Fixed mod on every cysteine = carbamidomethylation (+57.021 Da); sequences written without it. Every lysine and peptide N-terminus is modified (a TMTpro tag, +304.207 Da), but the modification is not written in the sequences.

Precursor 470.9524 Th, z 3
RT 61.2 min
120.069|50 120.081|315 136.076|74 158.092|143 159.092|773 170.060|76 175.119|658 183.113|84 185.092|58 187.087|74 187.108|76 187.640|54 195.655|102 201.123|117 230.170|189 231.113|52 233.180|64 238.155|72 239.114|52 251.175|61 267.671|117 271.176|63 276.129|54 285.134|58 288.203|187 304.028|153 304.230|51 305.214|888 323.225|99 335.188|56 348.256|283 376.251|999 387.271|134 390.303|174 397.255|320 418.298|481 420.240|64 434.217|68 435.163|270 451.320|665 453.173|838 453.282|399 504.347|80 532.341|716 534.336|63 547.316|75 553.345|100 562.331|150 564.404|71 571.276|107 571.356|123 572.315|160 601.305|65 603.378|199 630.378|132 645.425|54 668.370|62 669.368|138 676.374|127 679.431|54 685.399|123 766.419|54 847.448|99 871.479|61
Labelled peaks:
| m/z | ion |
|---|---|
| 305.214 | whole tag |
| 532.341 | b2 |
| 175.119 | y1 |
| 418.298 | b1 |
| 390.303 | a1 |
| 572.315 | y5 |
| 158.092 | y1-NH3 |
| 669.368 | y6 |
| 504.347 | a2 |
| 335.188 | y6++ |
| 645.425 | b3 |
| 766.419 | y7 |
Putative IDs:
1. INIPPPSVNR: 0.90
Modifications: only the fixed ones | Molecular formula: C57[13C]7H108N16[15N]2O17 | Monoisotopic mass: 1409.8315 Da | Bonds covered: 6 of 9 | Protein match: Vigilin (Hdlbp, Q9Z1A6) | Organism: Rattus norvegicus

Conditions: Species sampled: Rattus norvegicus. Sample conditions: strain: Wistar (RjHan:WI), male; material: liver; fraction: 2. Protease used: trypsin. Instrument = Q Exactive HF; fragmentation = HCD.